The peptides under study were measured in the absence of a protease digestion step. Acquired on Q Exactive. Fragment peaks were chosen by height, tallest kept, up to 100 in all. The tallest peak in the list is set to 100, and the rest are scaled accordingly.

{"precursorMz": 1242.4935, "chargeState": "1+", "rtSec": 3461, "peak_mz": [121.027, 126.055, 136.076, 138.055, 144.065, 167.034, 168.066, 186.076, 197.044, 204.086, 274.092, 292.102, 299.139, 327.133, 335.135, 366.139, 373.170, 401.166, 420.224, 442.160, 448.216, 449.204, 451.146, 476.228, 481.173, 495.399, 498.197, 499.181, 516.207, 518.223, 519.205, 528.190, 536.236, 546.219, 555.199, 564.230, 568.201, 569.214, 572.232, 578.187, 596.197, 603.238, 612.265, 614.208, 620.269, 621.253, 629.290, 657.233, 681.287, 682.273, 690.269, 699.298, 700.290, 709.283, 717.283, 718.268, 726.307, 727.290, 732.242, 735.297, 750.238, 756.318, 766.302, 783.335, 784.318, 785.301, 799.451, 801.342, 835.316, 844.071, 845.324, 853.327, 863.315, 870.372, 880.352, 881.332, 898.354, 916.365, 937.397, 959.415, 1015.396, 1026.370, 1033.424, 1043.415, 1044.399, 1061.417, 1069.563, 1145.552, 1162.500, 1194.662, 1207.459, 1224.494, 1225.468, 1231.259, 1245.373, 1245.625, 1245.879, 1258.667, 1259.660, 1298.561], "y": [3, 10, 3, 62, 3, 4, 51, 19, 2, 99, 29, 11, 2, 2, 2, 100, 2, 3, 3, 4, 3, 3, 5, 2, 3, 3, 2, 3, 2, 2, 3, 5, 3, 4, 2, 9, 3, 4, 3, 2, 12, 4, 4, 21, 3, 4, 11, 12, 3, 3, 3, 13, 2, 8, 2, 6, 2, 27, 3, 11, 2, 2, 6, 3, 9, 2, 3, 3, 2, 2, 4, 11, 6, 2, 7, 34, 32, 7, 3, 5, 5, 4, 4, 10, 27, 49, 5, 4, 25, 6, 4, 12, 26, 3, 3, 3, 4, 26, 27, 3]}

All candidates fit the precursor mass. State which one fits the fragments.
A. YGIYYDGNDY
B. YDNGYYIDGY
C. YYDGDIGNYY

It's C: YYDGDIGNYY.

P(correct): 0.99
Ion assignments:
- 136.076: imm Y
- 299.139: a2
- 327.133: b2
- 335.135: int GNY
- 401.166: int DGDI
- 442.160: b3
- 448.216: int IGNY
- 451.146: int YDGD
- 498.197: y4-H2O
- 499.181: b4
- 516.207: y4
- 596.197: b5-H2O
- 612.265: y5-NH3
- 614.208: b5
- 629.290: y5
- 699.298: a6
- 709.283: b6-H2O
- 726.307: y6-H2O
- 727.290: b6
- 756.318: a7
- 766.302: b7-H2O
- 783.335: y7-H2O
- 784.318: b7
- 801.342: y7
- 880.352: b8-H2O
- 881.332: b8-NH3
- 898.354: b8
- 916.365: y8
- 1033.424: a9
- 1043.415: b9-H2O
- 1044.399: b9-NH3
- 1061.417: b9
- 1225.468: p-NH3